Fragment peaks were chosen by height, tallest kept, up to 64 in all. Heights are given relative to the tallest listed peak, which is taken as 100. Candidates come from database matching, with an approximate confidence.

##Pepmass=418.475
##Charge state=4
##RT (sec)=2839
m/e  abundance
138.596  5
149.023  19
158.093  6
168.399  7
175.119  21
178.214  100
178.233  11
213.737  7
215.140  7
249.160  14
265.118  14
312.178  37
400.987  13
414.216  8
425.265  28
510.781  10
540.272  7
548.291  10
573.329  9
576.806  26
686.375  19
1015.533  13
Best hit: IEYIHSK[GG]NFIHR, high
Chemical formula: C76H115N23O20
Monoisotopic mass: 1669.8689 Da
Explained intensity: 42%
Backbone bonds with an ion: 6 of 11
Order taken from the database: I1-I4, S6-K7, N8-F9
Interpreted peaks:
m/z 158.093: y1-NH3
m/z 175.119: y1
m/z 215.140: a2
m/z 312.178: y2
m/z 414.216: p-NH3 4+
m/z 425.265: y3
m/z 576.806: y8 2+
m/z 686.375: y5
m/z 1015.533: y7

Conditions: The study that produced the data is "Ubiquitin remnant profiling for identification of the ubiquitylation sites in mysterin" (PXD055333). The sample originates from Homo sapiens. The sample: strain: HEK293T; material: cells; genotype: mysterin RING finger and RZ finger mutant (H4014N/H4509A) overexpression; extract: K-ε-GG ubiquitin remnant peptide enrichment. The digest was prepared with trypsin. Precursors were fragmented using HCD; instrument: Orbitrap Fusion Lumos.